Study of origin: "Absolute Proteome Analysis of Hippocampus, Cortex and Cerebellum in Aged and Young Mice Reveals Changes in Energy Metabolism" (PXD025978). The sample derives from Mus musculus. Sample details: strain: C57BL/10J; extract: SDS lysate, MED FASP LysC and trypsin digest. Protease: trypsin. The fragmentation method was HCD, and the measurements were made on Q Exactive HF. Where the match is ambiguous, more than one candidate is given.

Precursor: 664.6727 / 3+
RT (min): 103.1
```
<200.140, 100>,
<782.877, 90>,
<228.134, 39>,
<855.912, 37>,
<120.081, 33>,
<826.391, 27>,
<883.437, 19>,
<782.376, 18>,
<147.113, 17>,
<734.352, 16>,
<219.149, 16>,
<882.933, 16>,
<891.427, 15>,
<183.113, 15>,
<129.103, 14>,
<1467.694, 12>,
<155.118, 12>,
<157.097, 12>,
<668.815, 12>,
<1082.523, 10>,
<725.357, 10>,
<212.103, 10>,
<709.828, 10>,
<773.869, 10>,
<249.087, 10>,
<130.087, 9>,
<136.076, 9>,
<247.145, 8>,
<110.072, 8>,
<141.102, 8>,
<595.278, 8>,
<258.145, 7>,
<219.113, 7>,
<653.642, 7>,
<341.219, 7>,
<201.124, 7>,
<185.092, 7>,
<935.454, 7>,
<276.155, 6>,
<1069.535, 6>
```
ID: NIISPPWDFRDFEVEK
How sure: 90%
Molecular formula: C93H134N22O27
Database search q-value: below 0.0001
Organism: Mus musculus
Measured neutral mass: 1990.996 Da
Ions assigned:
imm F: 120.08
y1-H2O: 129.10
y1-NH3: 130.09
y1: 147.11
internal SP-CO: 157.10
internal IS-H2O: 183.11
internal SP: 185.09
a2: 200.14
internal IS: 201.12
b2: 228.13
y2-H2O: 258.15
y2: 276.16
b3: 341.22
y11^2+: 734.35
y12-H2O^2+: 773.87
y12^2+: 782.88
y13^2+: 826.39
y14^2+: 882.93
y14^2+ 13C: 883.44
y8: 1069.54
y11: 1467.69